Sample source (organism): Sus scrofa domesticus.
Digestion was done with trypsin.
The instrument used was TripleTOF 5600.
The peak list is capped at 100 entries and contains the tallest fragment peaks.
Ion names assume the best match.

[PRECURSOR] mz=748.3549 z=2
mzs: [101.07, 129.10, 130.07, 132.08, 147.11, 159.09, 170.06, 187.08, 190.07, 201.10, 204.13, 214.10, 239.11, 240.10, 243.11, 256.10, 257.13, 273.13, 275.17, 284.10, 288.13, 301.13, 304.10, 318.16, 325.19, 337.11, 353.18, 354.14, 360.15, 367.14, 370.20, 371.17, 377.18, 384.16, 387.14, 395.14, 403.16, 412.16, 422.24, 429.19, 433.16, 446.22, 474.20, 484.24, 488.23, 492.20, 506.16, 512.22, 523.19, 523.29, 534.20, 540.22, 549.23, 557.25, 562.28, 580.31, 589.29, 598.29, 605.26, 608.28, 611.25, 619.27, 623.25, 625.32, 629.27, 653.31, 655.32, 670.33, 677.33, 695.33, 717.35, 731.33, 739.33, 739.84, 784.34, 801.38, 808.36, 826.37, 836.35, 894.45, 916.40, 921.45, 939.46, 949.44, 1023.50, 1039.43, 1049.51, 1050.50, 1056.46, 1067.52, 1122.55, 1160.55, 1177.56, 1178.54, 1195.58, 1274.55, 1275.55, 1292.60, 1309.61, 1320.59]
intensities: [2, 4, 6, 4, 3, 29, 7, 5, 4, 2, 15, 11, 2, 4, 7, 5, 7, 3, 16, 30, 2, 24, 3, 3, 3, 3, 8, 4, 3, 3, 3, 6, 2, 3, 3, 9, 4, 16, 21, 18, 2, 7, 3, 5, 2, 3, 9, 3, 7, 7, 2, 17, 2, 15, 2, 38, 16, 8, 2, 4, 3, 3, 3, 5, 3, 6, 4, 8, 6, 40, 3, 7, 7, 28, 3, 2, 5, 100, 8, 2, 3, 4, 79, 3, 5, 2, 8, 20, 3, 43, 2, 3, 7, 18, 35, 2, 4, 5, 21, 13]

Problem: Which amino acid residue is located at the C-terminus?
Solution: Lysine (K).

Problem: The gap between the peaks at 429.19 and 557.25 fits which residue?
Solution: A difference of 128.06 is observed; it matches glutamine (Q), residue mass 128.06.

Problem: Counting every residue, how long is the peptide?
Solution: Peptide length = 13 residues.

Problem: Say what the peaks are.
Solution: {"y(1)": 147.11, "y(2)": 204.13, "y(3)": 275.17, "y(4)": 422.24, "y(5)": 523.29, "y(6)": 580.31, "y(7)": 695.33, "y(8)": 826.37, "y(9)": 939.46, "y(10)": 1067.52, "y(11)": 1195.58, "y(11) 2+": 598.29, "y(12)": 1309.61, "y(12) 2+": 655.32, "b(2)": 301.13, "b(3)": 429.19, "b(4)": 557.25, "b(5)": 670.33, "b(6)": 801.38, "b(7)": 916.40, "y(1)-H2O": 129.10, "y(7)-H2O": 677.33, "y(8)-H2O": 808.36, "y(9)-H2O": 921.45, "y(10)-H2O": 1049.51, "y(10)-NH3": 1050.50, "y(11)-H2O": 1177.56, "y(11)-NH3": 1178.54, "y(11)-H2O 2+": 589.29, "y(12)-NH3": 1292.60, "b(2)-NH3": 284.10, "b(3)-NH3": 412.16, "b(4)-NH3": 540.22, "b(5)-NH3": 653.31, "b(6)-NH3": 784.34, "b(9)-H2O": 1056.46, "b(11)-H2O": 1274.55, "b(11)-NH3": 1275.55, "a(2)": 273.13, "p-NH3 2+": 739.84, "int. NQ": 243.11, "int. QQ": 257.13, "int. NQQ": 371.17, "int. GTFA": 377.18, "imm. W": 159.09}

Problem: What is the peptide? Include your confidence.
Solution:
1. WNQQIMDGTFAGK - 0.99

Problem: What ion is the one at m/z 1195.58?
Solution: The ion at m/z 1195.58 is y(11), corresponding to the last 11 residues (QQIMDGTFAGK), charge 1+.

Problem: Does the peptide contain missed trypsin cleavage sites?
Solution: No missed sites.